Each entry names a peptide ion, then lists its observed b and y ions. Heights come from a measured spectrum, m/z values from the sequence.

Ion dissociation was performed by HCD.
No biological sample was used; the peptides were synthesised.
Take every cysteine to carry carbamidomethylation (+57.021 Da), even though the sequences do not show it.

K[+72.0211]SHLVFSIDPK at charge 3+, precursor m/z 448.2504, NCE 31
147.113  447 [y1]
244.166  999 [y2]
269.653  12 [b4^2]
288.155  10 [b2]
359.193  50 [y3]
403.226  7 [y7^2]
425.214  234 [b3]
436.237  32 [b7^2]
472.277  35 [y4]
492.779  9 [b8^2]
538.298  236 [b4]
559.309  139 [y5]
637.367  134 [b5]
706.377  136 [y6]
784.435  58 [b6]
805.445  12 [y7]
871.467  122 [b7]
1099.578  2 [b9]

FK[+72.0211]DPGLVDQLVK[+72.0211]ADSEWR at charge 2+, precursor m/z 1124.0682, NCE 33
175.119  249 [y1]
348.192  440 [b2]
361.198  474 [y2]
463.219  700 [b3]
490.241  76 [y3]
577.273  846 [y4]
617.293  85 [b5]
692.300  298 [y5]
730.377  266 [b6]
763.337  592 [y6]
829.445  170 [b7]
892.963  195 [y15^2]
963.453  970 [y7]
1062.521  602 [y8]
1072.531  65 [b9]
1175.605  472 [y9]
1185.615  54 [b10]
1303.664  557 [y10]
1418.691  999 [y11]
1517.759  666 [y12]
1630.844  84 [y13]
1687.865  110 [y14]
1784.918  630 [y15]
1899.945  123 [y16]

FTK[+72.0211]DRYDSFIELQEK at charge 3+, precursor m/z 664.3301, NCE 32
147.113  730 [y1]
225.123  99 [b3^2]
249.123  486 [b2]
276.155  558 [y2]
360.687  16 [b5^2]
380.216  79 [y6^2]
404.214  318 [y3]
442.219  46 [b6^2]
453.750  13 [y7^2]
499.733  175 [b7^2]
517.298  622 [y4]
543.249  132 [b8^2]
564.266  38 [b4]
616.783  89 [b9^2]
636.311  53 [y10^2]
646.341  999 [y5]
714.362  112 [y11^2]
720.367  62 [b5]
759.425  815 [y6]
771.875  332 [y12^2]
871.933  878 [y13^2]
906.493  100 [y7]
922.457  741 [y14^2]
922.939  916 [b14^2]
993.525  110 [y8]
998.458  225 [b7]
1085.490  456 [b8]
1108.552  26 [y9]
1232.558  313 [b9]
1271.615  34 [y10]
1345.642  43 [b10]

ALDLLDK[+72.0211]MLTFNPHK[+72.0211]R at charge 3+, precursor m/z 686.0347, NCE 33
175.119  254 [y1]
185.128  692 [b2]
256.651  40 [y3^2]
300.155  950 [b3]
305.177  81 [y4^2]
375.235  179 [y2]
413.239  232 [b4]
486.257  80 [y7^2]
512.294  90 [y3]
542.799  84 [y8^2]
543.299  55 [b9^2]
608.319  56 [y9^2]
609.347  999 [y4]
708.377  135 [y10^2]
723.390  495 [y5]
724.379  217 [b12^2]
765.890  118 [y11^2]
822.432  147 [y12^2]
870.458  574 [y6]
878.974  32 [y13^2]
936.488  86 [y14^2]
971.506  948 [y7]
972.507  550 [b8]
1084.590  619 [y8]
1085.591  513 [b9]
1215.630  477 [y9]
1415.746  93 [y10]
1530.773  101 [y11]

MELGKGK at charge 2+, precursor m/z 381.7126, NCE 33
147.113  62 [y1]
195.129  7 [y4^2]
204.134  27 [y2]
261.090  230 [b2]
374.174  21 [b3]
389.251  464 [y4]
502.335  999 [y5]
631.377  781 [y6]

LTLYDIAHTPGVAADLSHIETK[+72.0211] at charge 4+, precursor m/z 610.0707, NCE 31
110.071  364 [y1^2]
215.139  999 [b2]
328.223  50 [b3]
350.187  134 [y5^2]
393.703  124 [y6^2]
449.224  219 [y3]
450.245  190 [y7^2]
470.581  42 [y13^3]
491.286  6 [b4]
504.263  7 [y14^3]
507.759  72 [y8^2]
514.774  26 [b9^2]
543.277  185 [y9^2]
549.949  48 [y15^3]
562.308  211 [y4]
563.301  59 [b10^2]
573.628  16 [y16^3]
578.796  146 [y10^2]
606.313  80 [b5]
611.323  93 [y17^3]
625.992  30 [b18^3]
628.330  15 [y11^2]
649.665  120 [y18^3]
656.841  83 [y12^2]
676.864  5 [b13^2]
699.367  204 [y5]
704.020  278 [y19^3]
705.367  437 [y13^2]
741.715  267 [y20^3]
755.891  107 [y14^2]
775.397  68 [y21^3]
786.399  369 [y6]
824.420  109 [y15^2]
859.939  61 [y16^2]
899.483  208 [y7]
916.481  61 [y17^2]
927.493  2 [b8]
973.995  112 [y18^2]
1014.510  295 [y8]
1028.541  10 [b9]
1055.526  122 [y19^2]
1085.547  196 [y9]
1112.068  8 [y20^2]
1156.584  144 [y10]
1162.592  65 [y21^2]
1182.615  5 [b11]
1255.653  42 [y11]
1281.684  5 [b12]
1312.674  25 [y12]
1409.727  192 [y13]
1510.775  34 [y14]
1538.785  3 [b15]

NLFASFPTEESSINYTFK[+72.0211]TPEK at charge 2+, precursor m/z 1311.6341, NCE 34
147.113  183 [y1]
228.134  697 [b2]
373.208  715 [y3]
375.203  999 [b3]
446.240  166 [b4]
474.256  380 [y4]
821.440  269 [y6]
923.441  208 [y15^2]
1085.551  205 [y8]
1199.594  368 [y9]
1486.742  241 [y12]
1942.928  272 [y16]

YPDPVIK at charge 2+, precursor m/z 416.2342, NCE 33
147.113  999 [y1]
228.663  25 [y4^2]
260.197  619 [y2]
261.123  30 [b2]
334.703  245 [y6^2]
359.265  33 [y3]
376.150  42 [b3]
456.318  689 [y4]
571.345  154 [y5]
572.271  23 [b5]
668.398  236 [y6]

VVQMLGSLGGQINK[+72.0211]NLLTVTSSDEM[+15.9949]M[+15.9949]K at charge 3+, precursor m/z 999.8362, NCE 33
147.113  88 [y1]
199.144  243 [b2]
294.148  158 [y2]
327.203  999 [b3]
441.184  154 [y3]
458.243  341 [b4]
571.327  268 [b5]
628.349  86 [b6]
685.253  111 [y5]
715.381  165 [b7]
772.285  260 [y6]
859.317  308 [y7]
960.365  642 [y8]
1059.433  248 [y9]
1070.566  100 [b11]
1160.481  504 [y10]
1273.565  295 [y11]

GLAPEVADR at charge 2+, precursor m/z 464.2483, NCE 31
171.113  665 [b2]
175.119  362 [y1]
230.629  1 [y4^2]
242.150  129 [b3]
290.146  50 [y2]
295.151  14 [y5^2]
343.677  999 [y6^2]
361.183  150 [y3]
379.196  133 [y7^2]
460.251  278 [y4]
468.245  2 [b5]
589.294  237 [y5]
686.347  976 [y6]
753.378  1 [b8]
757.384  172 [y7]
870.468  1 [y8]

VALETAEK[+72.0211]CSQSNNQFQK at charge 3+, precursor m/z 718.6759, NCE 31
147.113  740 [y1]
171.113  815 [b2]
275.171  220 [y2]
284.197  285 [b3]
389.696  16 [y6^2]
413.239  220 [b4]
422.240  428 [y3]
457.745  113 [b8^2]
514.287  74 [b5]
540.757  44 [y9^2]
550.298  140 [y4]
585.324  135 [b6]
620.772  21 [y10^2]
664.341  207 [y5]
688.822  5 [b12^2]
714.367  160 [b7]
720.830  10 [y11^2]
778.384  269 [y6]
802.865  10 [b14^2]
865.416  999 [y7]
914.483  64 [b8]
992.457  20 [y16^2]
993.475  229 [y8]
1080.507  415 [y9]

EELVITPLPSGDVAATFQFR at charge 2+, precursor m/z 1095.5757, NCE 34
175.119  999 [y1]
259.092  642 [b2]
372.177  556 [b3]
471.245  146 [b4]
597.314  34 [y4]
698.362  64 [y5]
769.399  148 [y6]
840.436  90 [y7]
939.505  210 [y8]
1054.532  51 [y9]
1198.585  84 [y11]
1295.638  328 [y12]
1505.775  344 [y14]
1606.822  85 [y15]